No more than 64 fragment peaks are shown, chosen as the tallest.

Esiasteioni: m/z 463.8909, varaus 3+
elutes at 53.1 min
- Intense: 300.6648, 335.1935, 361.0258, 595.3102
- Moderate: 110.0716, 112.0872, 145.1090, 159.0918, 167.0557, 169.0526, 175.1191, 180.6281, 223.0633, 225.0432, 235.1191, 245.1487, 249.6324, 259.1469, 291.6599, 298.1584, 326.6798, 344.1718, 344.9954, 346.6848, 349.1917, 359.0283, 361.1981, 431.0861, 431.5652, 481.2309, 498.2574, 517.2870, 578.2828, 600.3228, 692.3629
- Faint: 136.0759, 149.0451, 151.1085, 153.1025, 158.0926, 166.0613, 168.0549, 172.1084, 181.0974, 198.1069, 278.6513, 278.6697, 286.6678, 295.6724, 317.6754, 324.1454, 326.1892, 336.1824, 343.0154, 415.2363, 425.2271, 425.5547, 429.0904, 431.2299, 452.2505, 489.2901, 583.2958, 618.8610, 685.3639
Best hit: (+144.10)-RSET(+79.97)PPHWR
Confidence in the match: very high
Alternative assignments: none close
Formula: C55[13C]3H89N19[15N]O18P
Calculated mass: 1388.6472 Da
Error: +2.6 ppm
Bond coverage: 7 of 8
From protein: Peptidyl-prolyl cis-trans isomerase G (Ppig, A2AR02)
Position in protein: 353-361
Species: Mus musculus
Explained peaks:
300.6648  b4-H3PO4++
595.3102  y4
600.3228  b4-H3PO4
175.1191  y1
498.2574  y3
349.1917  b5-H3PO4++
361.1981  y2
259.1469  b3++
692.3629  y5
235.1191  internal PH
110.0716  immonium H
159.0918  immonium W
249.6324  y3++
517.2870  b3
344.1718  y2-NH3
145.1090  whole tag
578.2828  y4-NH3
431.5652  precursor-H3PO4+++ 13C
112.0872  immonium R-NH3
346.6848  y5++
298.1584  y4++
481.2309  y3-NH3
431.2299  precursor-H3PO4+++
324.1454  internal HW
158.0926  y1-NH3
489.2901  a3
151.1085  b1++

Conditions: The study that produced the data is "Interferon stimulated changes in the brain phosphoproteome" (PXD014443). Taxon: Mus musculus. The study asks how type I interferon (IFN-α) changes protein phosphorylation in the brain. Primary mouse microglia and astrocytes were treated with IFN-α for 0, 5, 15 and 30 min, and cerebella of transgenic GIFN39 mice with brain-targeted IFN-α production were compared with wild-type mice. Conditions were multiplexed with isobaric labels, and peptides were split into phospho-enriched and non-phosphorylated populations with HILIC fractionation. Experimental condition: material: primary astrocytes; extract: singly phosphorylated peptides; fraction: 2. Protein cleavage by trypsin. Instrument for these spectra: Q Exactive.